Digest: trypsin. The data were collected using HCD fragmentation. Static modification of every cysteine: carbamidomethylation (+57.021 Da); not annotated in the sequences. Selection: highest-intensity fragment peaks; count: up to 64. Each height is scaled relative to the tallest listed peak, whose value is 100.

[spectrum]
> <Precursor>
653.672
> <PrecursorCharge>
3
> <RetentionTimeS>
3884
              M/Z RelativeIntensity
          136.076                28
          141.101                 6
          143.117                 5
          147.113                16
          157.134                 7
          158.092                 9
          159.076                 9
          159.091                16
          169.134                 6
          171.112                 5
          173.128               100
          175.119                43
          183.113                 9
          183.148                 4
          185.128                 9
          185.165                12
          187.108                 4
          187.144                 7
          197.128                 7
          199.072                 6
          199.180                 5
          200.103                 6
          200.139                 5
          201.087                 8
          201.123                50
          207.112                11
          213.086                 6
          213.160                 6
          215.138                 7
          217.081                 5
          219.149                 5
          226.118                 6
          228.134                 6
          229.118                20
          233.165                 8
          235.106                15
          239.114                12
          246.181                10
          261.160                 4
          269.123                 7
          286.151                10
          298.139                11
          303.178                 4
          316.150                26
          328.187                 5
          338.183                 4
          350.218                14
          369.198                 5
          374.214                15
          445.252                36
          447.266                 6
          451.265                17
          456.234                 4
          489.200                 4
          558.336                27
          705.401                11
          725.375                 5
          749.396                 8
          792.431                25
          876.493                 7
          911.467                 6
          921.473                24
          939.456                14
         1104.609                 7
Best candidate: IVHTPDEFVESFLAAQR
Confidence: 99%
Mods: none
Share of listed intensity explained: 40%
Observed mass: 1957.994 Da
Order not shown by the fragments: I1-V2, P5-F8
Peak assignments:
* 158.092 = y1-NH3
* 175.119 = y1
* 185.165 = a2
* 213.160 = b2
* 286.151 = y2-NH3
* 298.139 = int. VES-H2O
* 303.178 = y2
* 316.150 = int. VES
* 338.183 = int. VHT
* 350.218 = b3
* 374.214 = y3
* 445.252 = y4
* 451.265 = b4
* 489.200 = int. PDEF
* 558.336 = y5
* 705.401 = y6
* 792.431 = y7
* 911.467 = a8
* 921.473 = y8
* 939.456 = b8